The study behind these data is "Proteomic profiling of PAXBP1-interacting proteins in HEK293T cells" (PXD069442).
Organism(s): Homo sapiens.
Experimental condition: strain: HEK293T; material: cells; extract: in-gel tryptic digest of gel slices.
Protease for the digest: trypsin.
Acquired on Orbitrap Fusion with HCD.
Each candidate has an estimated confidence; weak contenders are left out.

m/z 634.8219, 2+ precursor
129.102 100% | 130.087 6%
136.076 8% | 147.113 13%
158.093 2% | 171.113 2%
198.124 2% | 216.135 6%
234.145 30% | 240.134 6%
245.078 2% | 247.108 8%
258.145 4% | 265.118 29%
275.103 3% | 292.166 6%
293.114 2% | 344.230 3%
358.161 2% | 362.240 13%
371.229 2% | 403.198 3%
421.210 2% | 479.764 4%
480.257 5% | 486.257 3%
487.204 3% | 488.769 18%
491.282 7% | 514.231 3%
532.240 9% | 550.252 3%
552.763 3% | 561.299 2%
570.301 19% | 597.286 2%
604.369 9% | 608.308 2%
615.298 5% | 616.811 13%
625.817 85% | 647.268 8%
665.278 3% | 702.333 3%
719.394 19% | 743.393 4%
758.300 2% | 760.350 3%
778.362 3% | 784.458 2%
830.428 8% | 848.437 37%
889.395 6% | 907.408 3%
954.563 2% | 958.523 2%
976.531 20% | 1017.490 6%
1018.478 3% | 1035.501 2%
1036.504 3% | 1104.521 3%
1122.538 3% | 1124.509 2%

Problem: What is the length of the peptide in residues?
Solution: 10 amino acid residues.

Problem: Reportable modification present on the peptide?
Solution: No, none.

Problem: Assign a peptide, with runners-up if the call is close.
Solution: EYKEDLEKSK
Est. probability: 99%

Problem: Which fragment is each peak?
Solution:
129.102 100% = y1-H2O | 130.087 6% = y1-NH3
136.076 8% = immonium Y | 147.113 13% = y1
158.093 2% = ? | 171.113 2% = ?
198.124 2% = ? | 216.135 6% = y2-H2O
234.145 30% = y2 | 240.134 6% = KE-H2O internal
245.078 2% = ED internal | 247.108 8% = ?
258.145 4% = KE internal | 265.118 29% = a2
275.103 3% = b2-H2O | 292.166 6% = YK internal
293.114 2% = b2 | 344.230 3% = y3-H2O
358.161 2% = EDL internal | 362.240 13% = y3
371.229 2% = LEK internal | 403.198 3% = b3-H2O
421.210 2% = b3 | 479.764 4% = y8-H2O++
480.257 5% = y8-NH3++ | 486.257 3% = KEDL internal
487.204 3% = EDLE internal | 488.769 18% = y8++
491.282 7% = y4 | 514.231 3% = ?
532.240 9% = b4-H2O | 550.252 3% = b4
552.763 3% = b9-H2O++ | 561.299 2% = y9-H2O++
570.301 19% = y9++ | 597.286 2% = ?
604.369 9% = y5 | 608.308 2% = ?
615.298 5% = ? | 616.811 13% = ?
625.817 85% = precursor-H2O++ | 647.268 8% = b5-H2O
665.278 3% = b5 | 702.333 3% = ?
719.394 19% = y6 | 743.393 4% = ?
758.300 2% = ? | 760.350 3% = b6-H2O
778.362 3% = b6 | 784.458 2% = ?
830.428 8% = y7-H2O | 848.437 37% = y7
889.395 6% = b7-H2O | 907.408 3% = b7
954.563 2% = ? | 958.523 2% = y8-H2O
976.531 20% = y8 | 1017.490 6% = b8-H2O
1018.478 3% = b8-NH3 | 1035.501 2% = b8
1036.504 3% = b8 iso1 | 1104.521 3% = b9-H2O
1122.538 3% = b9 | 1124.509 2% = ?

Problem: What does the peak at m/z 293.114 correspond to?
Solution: Peak at m/z 293.114, assigned b2: the first 2 residues (EY), charge 1+.

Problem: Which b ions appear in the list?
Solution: b2, b3, b4, b5, b6, b7, b8 and b9.

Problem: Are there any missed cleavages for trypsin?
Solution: The enzyme failed to cut after K3 and K8, giving a count of 2.